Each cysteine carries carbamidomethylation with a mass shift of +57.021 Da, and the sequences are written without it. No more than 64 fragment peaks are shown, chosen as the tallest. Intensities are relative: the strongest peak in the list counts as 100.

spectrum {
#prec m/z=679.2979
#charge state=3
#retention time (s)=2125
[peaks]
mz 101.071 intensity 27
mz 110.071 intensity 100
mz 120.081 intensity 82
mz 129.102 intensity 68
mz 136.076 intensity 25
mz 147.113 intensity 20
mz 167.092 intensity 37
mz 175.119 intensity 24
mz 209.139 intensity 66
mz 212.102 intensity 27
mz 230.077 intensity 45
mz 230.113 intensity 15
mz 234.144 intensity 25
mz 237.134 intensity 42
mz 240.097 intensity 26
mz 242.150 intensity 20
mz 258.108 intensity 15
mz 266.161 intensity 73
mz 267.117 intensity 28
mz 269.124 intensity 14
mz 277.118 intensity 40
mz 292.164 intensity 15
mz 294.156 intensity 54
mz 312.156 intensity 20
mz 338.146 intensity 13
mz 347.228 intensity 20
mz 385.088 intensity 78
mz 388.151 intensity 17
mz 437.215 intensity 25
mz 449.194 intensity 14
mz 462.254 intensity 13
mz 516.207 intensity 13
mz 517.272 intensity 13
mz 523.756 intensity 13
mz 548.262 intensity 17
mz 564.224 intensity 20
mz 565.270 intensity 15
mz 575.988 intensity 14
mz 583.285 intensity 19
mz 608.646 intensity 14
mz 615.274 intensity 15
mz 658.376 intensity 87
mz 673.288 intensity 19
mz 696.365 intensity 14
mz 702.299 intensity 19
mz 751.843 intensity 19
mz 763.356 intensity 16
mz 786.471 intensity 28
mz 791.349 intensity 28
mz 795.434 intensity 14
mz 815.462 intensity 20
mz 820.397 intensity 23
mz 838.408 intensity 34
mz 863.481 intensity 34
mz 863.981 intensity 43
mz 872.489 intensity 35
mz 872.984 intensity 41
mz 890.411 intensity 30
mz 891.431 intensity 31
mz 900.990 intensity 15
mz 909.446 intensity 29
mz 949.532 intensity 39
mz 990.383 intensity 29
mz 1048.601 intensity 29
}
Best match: QEFEVME(-h2o)DHAGTYGLGDR, probability 20%; alternatively QEFEVMED(-h2o)HAGTYGLGDR, probability 20%
Neutral mass: 2034.872 Da
Ions assigned for the leading candidate:
y(1)	175.119
y(5)	517.272
y(8)	838.408
y(9)	909.446
y(10) 2+	523.756
y(13) 2+	702.299
y(14) 2+	751.843
b(2)	258.108
b(8)	990.383
b(9) 2+	564.224
y(8)-H2O	820.397
y(9)-H2O	891.431
b(2)-H2O	240.097
b(3)-NH3	388.151
b(4)-H2O	516.207
b(5)-H2O	615.274
a(1)	101.071
a(2)	230.113
precursor-H2O 3+	673.288
imm. H	110.071
imm. F	120.081
imm. Y	136.076

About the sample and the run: The biological source of the sample is Homo sapiens. Sample conditions: material: recombinant tau 0N4R protein; genotype: wild type tau; treatment: PKA then SAPK4 phosphorylation. The peptides result from digestion with trypsin. Acquisition was done on Q Exactive.